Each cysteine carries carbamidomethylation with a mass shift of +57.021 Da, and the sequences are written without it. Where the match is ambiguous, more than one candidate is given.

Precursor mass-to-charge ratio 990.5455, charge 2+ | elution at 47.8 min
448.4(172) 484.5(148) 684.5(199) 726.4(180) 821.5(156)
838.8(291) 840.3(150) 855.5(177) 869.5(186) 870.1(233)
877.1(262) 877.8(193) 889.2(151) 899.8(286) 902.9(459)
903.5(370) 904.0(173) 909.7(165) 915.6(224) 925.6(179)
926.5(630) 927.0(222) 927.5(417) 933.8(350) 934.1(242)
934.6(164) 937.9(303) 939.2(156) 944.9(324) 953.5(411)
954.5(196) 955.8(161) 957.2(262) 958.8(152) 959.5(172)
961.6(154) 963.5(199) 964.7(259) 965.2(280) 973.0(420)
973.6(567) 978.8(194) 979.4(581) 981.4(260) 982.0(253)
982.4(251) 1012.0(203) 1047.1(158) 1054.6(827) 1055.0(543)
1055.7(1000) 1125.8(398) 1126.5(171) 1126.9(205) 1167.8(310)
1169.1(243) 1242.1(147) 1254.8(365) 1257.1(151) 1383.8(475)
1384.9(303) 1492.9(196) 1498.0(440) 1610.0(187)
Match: NQKLLEEAPSPALTAELR
Posterior probability: 99%
Calculated mass: 1979.0688 Da
Intensity explained: 30%
Precursor neutral mass: 1979.076 Da
Order not fixed by the main ion series: P9-T14, A15-L17
Marked peaks:
448.4(172) [?] 484.5(148) [b(4)] 684.5(199) [y(6)-18] 726.4(180) [b(6)] 821.5(156) [?]
838.8(291) [?] 840.3(150) [?] 855.5(177) [b(7)] 869.5(186) [y(16)(2+)] 870.1(233) [?]
877.1(262) [?] 877.8(193) [?] 889.2(151) [?] 899.8(286) [?] 902.9(459) [?]
903.5(370) [b(17)(2+)] 904.0(173) [?] 909.7(165) [b(8)-17] 915.6(224) [?] 925.6(179) [?]
926.5(630) [b(8)] 927.0(222) [?] 927.5(417) [?] 933.8(350) [y(17)(2+)] 934.1(242) [?]
934.6(164) [?] 937.9(303) [?] 939.2(156) [?] 944.9(324) [?] 953.5(411) [?]
954.5(196) [?] 955.8(161) [?] 957.2(262) [?] 958.8(152) [?] 959.5(172) [?]
961.6(154) [?] 963.5(199) [?] 964.7(259) [?] 965.2(280) [?] 973.0(420) [?]
973.6(567) [?] 978.8(194) [?] 979.4(581) [?] 981.4(260) [precursor-18(2+)] 982.0(253) [?]
982.4(251) [?] 1012.0(203) [?] 1047.1(158) [?] 1054.6(827) [y(10)] 1055.0(543) [?]
1055.7(1000) [?] 1125.8(398) [y(11)] 1126.5(171) [?] 1126.9(205) [?] 1167.8(310) [?]
1169.1(243) [?] 1242.1(147) [?] 1254.8(365) [y(12)] 1257.1(151) [?] 1383.8(475) [y(13)]
1384.9(303) [y(13) isotope] 1492.9(196) [b(14)] 1498.0(440) [?] 1610.0(187) [y(15)]

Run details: Species sampled: Arabidopsis thaliana. Seedlings grown 12 days on Cu-sufficient or Cu-deficient plates; TST-AGO1 complexes purified on Strep-Tactin XT; short SDS-PAGE, in-gel trypsin digestion, C18 desalting; nanoLC C18 60 min gradient, Orbitrap Fusion positive DDA Top50 with CID ion-trap MS/MS. The sample: strain: Col-0; material: seedlings; time: 12 days growth; extract: Strep-Tactin affinity purification of TST-AGO1 complexes. Proteins were digested with trypsin. The peptide ions were fragmented by CID; the mass spectrometer was Orbitrap Fusion. Fragment m/z values are accurate only to about 0.5.